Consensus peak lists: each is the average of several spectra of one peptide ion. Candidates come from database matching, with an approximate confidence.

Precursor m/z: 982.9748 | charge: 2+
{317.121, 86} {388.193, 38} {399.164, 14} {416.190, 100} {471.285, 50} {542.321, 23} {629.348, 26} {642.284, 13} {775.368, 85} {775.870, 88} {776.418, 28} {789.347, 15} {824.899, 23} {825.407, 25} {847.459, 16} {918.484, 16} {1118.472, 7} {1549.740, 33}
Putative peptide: GQMVPEFEEAAFSAPLNK - secure, 99%
PTMs: none; Chemical formula: C88H133N21O28S; Calculated mass: 1963.9350 Da; Explained intensity: 100%; Order taken from the database: G1-M3, P5-E6, P15-K18
Marked peaks:
- b(4), 416.19
- y(14)^2+ 13C, 775.87
- b(3), 317.12
- y(14)^2+, 775.37
- y(4), 471.29
- a(4), 388.19
- y(14), 1549.74
- y(7), 776.42
- y(6), 629.35
- y(15)^2+ 13C, 825.41
- y(5), 542.32
- y(15)^2+, 824.90
- y(9), 918.48
- y(8), 847.46
- b(7), 789.35
- b(4)-NH3, 399.16
- b(6), 642.28
- b(10), 1118.47

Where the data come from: Origin (species): Zea mays. Acquired with CID fragmentation.